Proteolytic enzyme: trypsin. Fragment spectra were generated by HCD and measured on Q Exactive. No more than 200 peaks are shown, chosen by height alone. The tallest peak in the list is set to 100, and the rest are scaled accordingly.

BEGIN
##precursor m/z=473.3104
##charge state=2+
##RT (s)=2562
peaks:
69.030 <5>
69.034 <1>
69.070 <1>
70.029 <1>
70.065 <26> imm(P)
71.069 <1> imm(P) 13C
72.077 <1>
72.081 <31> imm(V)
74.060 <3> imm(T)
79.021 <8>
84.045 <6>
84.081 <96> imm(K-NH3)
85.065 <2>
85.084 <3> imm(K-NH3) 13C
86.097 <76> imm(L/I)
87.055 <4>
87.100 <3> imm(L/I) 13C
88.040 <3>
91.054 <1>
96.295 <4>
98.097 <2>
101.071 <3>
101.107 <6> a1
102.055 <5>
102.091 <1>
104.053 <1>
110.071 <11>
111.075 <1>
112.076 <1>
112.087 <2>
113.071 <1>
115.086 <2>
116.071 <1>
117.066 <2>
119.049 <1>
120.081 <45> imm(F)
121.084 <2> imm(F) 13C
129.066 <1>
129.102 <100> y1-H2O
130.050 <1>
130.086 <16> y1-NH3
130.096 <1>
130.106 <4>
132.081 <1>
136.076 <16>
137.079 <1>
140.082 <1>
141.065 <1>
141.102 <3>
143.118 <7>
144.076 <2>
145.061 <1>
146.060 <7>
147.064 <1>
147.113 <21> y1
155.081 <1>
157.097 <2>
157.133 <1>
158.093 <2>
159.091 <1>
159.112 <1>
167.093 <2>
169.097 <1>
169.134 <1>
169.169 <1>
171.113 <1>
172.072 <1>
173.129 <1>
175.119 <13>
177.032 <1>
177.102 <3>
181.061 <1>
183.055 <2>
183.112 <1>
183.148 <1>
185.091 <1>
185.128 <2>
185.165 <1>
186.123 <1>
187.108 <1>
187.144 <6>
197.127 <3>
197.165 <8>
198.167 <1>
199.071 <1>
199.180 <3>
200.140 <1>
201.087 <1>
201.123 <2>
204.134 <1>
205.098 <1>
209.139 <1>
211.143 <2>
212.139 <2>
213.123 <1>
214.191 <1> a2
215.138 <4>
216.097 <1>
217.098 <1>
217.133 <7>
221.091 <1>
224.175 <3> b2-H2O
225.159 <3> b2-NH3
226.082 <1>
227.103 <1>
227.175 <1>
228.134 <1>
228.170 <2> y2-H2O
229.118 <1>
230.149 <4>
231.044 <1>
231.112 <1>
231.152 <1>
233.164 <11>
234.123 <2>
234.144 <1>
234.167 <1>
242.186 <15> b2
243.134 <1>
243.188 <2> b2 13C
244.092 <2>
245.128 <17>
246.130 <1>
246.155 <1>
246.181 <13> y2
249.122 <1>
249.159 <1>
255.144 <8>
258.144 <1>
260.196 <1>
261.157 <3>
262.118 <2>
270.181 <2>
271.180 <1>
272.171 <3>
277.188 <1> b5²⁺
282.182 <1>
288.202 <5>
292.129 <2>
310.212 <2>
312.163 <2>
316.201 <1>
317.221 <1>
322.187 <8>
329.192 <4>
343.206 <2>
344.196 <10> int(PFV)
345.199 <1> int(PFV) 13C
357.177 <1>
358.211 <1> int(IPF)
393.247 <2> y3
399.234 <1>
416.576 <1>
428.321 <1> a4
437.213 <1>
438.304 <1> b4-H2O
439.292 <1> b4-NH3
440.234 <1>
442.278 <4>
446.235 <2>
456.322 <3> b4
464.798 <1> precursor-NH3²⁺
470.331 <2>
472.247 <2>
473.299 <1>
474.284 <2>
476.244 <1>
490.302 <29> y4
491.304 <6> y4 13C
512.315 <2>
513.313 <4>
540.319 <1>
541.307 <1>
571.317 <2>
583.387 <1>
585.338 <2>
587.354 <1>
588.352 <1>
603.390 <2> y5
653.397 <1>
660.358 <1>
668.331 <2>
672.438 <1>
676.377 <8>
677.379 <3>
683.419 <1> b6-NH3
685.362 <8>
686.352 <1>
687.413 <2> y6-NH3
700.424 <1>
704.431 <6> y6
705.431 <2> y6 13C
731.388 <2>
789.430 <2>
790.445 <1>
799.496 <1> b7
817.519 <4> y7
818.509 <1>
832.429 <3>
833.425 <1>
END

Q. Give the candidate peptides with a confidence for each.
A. {"KLTIPFVK": "99%"}

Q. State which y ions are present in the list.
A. y1, y2, y3, y4, y5, y6 and y7.

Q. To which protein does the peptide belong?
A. DnaA regulatory inactivator Hda (hda, P69933), residues 221 to 228.